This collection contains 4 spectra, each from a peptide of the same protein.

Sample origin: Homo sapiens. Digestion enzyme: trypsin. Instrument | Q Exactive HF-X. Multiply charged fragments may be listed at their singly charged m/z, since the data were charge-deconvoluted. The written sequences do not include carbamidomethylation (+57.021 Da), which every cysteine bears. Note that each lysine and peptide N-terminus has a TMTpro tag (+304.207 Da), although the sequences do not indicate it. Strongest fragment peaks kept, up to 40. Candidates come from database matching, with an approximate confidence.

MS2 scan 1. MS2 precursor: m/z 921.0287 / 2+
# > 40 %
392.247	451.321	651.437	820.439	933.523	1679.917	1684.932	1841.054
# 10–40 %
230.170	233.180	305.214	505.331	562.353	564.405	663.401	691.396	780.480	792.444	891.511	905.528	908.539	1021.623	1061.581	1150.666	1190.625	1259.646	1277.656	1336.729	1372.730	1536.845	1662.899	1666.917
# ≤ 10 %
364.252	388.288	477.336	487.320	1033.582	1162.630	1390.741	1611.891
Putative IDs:
  SLGEEIQESLK [99%]
Fragment matches:
- tag ion, 305.214
- a1, 364.252
- b1, 392.247
- y1, 451.321
- a2, 477.336
- b2-H2O, 487.320
- b2, 505.331
- b3, 562.353
- y2, 564.405
- y3, 651.437
- a4, 663.401
- b4, 691.396
- y4, 780.480
- a5, 792.444
- b5, 820.439
- y5-NH3, 891.511
- a6, 905.528
- y5, 908.539
- b6, 933.523
- y6, 1021.623
- a7, 1033.582
- b7, 1061.581
- y7, 1150.666
- a8, 1162.630
- b8, 1190.625
- b9-H2O, 1259.646
- b9, 1277.656
- y9, 1336.729
- b10-H2O, 1372.730
- b10, 1390.741
- p, 1841.054

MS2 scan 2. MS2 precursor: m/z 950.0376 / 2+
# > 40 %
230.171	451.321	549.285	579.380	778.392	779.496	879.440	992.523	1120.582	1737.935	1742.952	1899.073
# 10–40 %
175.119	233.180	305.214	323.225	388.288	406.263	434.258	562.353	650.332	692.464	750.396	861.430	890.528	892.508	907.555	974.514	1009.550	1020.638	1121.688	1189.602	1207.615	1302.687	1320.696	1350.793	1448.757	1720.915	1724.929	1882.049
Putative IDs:
  EDTQTLQSLQK [99%]
Fragment matches:
- tag ion, 305.214
- a1, 406.263
- b1, 434.258
- y1, 451.321
- b2, 549.285
- y2-NH3, 562.353
- y2, 579.380
- b3, 650.332
- y3, 692.464
- a4, 750.396
- b4, 778.392
- y4, 779.496
- b5-H2O, 861.430
- b5, 879.440
- y5-NH3, 890.528
- y5, 907.555
- b6-H2O, 974.514
- b6, 992.523
- y6, 1020.638
- b7, 1120.582
- y7, 1121.688
- b8-H2O, 1189.602
- b8, 1207.615
- b9-H2O, 1302.687
- b9, 1320.696
- y9, 1350.793
- b10, 1448.757
- p, 1899.073

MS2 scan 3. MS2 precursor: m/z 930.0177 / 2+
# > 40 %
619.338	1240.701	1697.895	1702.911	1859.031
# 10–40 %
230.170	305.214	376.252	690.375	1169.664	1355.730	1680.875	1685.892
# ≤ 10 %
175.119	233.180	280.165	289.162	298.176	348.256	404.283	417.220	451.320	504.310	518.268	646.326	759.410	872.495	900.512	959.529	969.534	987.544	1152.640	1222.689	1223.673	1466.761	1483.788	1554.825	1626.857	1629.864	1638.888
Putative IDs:
  AQDAPLSLLQTQGGR [99%]
Fragment matches:
- y1, 175.119
- int. PLS-H2O, 280.165
- y3, 289.162
- int. PLS, 298.176
- tag ion, 305.214
- a1, 348.256
- b1, 376.252
- y4, 417.220
- b2, 504.310
- y5, 518.268
- b3, 619.338
- y6, 646.326
- b4, 690.375
- y7, 759.410
- y8, 872.495
- b6, 900.512
- y9, 959.529
- b7-H2O, 969.534
- b7, 987.544
- y11-NH3, 1152.640
- y11, 1169.664
- y12-H2O, 1222.689
- y12-NH3, 1223.673
- y12, 1240.701
- y13, 1355.730
- y14-NH3, 1466.761
- y14, 1483.788
- p, 1859.031

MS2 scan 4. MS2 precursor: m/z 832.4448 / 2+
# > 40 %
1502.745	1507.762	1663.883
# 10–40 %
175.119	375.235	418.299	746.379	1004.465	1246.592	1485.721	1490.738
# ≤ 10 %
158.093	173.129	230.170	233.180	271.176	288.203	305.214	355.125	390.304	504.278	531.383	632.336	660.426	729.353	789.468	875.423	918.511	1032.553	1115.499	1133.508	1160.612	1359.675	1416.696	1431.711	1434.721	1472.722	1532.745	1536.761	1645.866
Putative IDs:
  LLEEENQESLR [99%]
Fragment matches:
- y1-NH3, 158.093
- y1, 175.119
- y2-NH3, 271.176
- y2, 288.203
- tag ion, 305.214
- y3, 375.235
- a1, 390.304
- b1, 418.299
- y4, 504.278
- b2, 531.383
- y5, 632.336
- b3, 660.426
- y6-NH3, 729.353
- y6, 746.379
- b4, 789.468
- y7, 875.423
- b5, 918.511
- y8, 1004.465
- b6, 1032.553
- y9-H2O, 1115.499
- y9, 1133.508
- b7, 1160.612
- y10, 1246.592
- p, 1663.883

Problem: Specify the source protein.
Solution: Nestin (NES, P48681).